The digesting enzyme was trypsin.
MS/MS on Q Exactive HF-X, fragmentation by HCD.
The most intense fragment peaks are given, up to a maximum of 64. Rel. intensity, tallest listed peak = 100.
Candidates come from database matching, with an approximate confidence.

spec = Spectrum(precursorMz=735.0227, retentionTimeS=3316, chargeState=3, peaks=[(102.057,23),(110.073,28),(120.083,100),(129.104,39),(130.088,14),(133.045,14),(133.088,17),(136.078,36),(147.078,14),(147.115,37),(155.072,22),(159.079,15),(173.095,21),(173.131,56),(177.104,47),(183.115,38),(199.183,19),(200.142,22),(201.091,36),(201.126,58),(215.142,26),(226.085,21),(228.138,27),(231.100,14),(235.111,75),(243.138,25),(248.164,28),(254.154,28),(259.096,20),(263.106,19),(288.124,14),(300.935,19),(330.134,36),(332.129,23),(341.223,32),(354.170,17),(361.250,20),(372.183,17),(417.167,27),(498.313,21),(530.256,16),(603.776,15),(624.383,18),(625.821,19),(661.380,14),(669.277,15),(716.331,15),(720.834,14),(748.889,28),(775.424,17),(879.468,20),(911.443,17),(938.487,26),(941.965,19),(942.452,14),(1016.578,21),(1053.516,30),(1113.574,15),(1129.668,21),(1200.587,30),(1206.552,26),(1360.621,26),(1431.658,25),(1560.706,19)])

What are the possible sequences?
1. LSAEEIEAC[Carbamidomethyl]FDYNYHLTK (0.90)

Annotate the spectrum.
147.12 y1; 248.16 y2; 361.25 y3; 498.31 y4; 661.38 y5; 775.42 y6; 938.49 y7; 1053.52 y8; 1200.59 y9; 1360.62 y10; 1431.66 y11; 716.33 y11++; 1560.71 y12; 201.13 b2; 530.26 b5; 129.10 y1-H2O; 130.09 y1-NH3; 183.12 b2-H2O; 254.15 b3-H2O; 173.13 a2; 159.08 int. SA; 173.10 int. AE-CO; 201.09 int. AE; 215.14 int. LT; 231.10 int. EE-CO; 235.11 int. FD-CO; 243.14 int. EI; 259.10 int. EE; 263.11 int. FD; 288.12 int. SAE; 330.13 int. AEE; 354.17 int. EEI-H2O; 372.18 int. EEI; 417.17 int. SAEE; 102.06 immonium E; 110.07 immonium H; 120.08 immonium F; 133.05 immonium C(cam); 136.08 immonium Y

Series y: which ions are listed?
y1, y2, y3, y4, y5, y6, y7, y8, y9, y10, y11 and y12.

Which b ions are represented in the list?
b2 and b5.